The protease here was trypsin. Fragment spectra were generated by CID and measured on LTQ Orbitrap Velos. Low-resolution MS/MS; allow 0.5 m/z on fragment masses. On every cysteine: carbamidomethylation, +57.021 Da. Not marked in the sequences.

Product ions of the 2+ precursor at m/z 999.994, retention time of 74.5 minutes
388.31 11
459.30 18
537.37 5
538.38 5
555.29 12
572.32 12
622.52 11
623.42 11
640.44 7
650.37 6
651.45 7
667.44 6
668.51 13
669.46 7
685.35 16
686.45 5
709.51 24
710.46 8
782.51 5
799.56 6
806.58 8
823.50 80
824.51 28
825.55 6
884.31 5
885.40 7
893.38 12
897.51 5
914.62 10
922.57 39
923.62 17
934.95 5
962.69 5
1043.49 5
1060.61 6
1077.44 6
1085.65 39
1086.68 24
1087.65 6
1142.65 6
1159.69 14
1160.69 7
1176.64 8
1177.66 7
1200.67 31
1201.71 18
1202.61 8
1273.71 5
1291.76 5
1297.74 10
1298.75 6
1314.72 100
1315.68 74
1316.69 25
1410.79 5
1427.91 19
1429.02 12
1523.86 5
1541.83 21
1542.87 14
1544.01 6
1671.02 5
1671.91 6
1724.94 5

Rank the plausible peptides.
ITNENINDYVNSYALQK - secure

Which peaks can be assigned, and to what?
| m/z | ion |
|---|---|
| 388.31 | y3 |
| 459.30 | y4 |
| 622.52 | y5 |
| 709.51 | y6 |
| 823.50 | y7 |
| 922.57 | y8 |
| 1085.65 | y9 |
| 1200.67 | y10 |
| 1314.72 | y11 |
| 1427.91 | y12 |
| 1541.83 | y13 |
| 893.38 | y15++ |
| 572.32 | b5 |
| 685.35 | b6 |
| 799.56 | b7 |
| 914.62 | b8 |
| 1077.44 | b9 |
| 1176.64 | b10 |
| 1724.94 | b15 |
| 1297.74 | y11-NH3 |
| 1410.79 | y12-NH3 |
| 555.29 | b5-NH3 |
| 667.44 | b6-H2O |
| 668.51 | b6-NH3 |
| 782.51 | b7-NH3 |
| 897.51 | b8-NH3 |
| 1060.61 | b9-NH3 |
| 1159.69 | b10-NH3 |
| 1273.71 | b11-NH3 |
| 669.46 | b6-NH3 isotope |
| 686.45 | b6 isotope |
| 710.46 | y6 isotope |
| 824.51 | y7 isotope |
| 923.62 | y8 isotope |
| 1086.68 | y9 isotope |
| 1160.69 | b10-NH3 isotope |
| 1177.66 | b10 isotope |
| 1201.71 | y10 isotope |
| 1298.75 | y11-NH3 isotope |
| 1315.68 | y11 isotope |
| 1429.02 | y12 isotope |
| 1542.87 | y13 isotope |